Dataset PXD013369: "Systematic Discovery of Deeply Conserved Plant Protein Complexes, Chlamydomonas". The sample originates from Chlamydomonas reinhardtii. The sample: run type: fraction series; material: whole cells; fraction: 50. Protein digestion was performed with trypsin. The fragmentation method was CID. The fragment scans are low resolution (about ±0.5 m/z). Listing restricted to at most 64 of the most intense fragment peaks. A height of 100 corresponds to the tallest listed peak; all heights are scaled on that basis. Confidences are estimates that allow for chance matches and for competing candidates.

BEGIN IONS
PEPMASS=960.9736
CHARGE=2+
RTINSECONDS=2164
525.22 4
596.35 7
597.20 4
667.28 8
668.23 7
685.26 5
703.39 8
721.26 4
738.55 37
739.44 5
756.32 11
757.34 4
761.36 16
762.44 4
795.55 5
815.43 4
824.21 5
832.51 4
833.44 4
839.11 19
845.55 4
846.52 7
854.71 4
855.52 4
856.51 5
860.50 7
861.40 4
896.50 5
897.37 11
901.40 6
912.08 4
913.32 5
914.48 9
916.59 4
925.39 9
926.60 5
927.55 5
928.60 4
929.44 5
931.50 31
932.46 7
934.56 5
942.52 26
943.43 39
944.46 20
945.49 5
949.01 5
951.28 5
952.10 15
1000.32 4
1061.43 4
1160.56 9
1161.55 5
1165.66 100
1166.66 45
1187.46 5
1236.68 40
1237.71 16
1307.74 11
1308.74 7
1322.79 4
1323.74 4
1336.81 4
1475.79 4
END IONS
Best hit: EDSNPAAAPHAVSEGLLSR (prob. 99%)
Error: -0.6 ppm; Matched intensity: 63%; Cleavages seen: 10 of 18; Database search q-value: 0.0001; Organism: Chlamydomonas reinhardtii; Measured neutral mass: 1919.933 Da; Residues the ladder does not order: P5-A6, P9-H10, S13-R19
Identified fragments: 761.36 y7, 860.50 y8, 931.50 y9, 1165.66 y11, 1236.68 y12, 1307.74 y13, 1475.79 y15, 738.55 y15^2, 795.55 y16^2, 839.11 y17^2, 896.50 y18^2, 685.26 b7, 756.32 b8, 1061.43 b11, 1160.56 b12, 914.48 y9-NH3, 525.22 b5-H2O, 596.35 b6-H2O, 667.28 b7-H2O, 952.10 precursor-H2O^2, 757.34 b8 M+1, 762.44 y7 M+1, 861.40 y8 M+1, 932.46 y9 M+1, 1161.55 b12 M+1, 1166.66 y11 M+1, 1237.71 y12 M+1, 1308.74 y13 M+1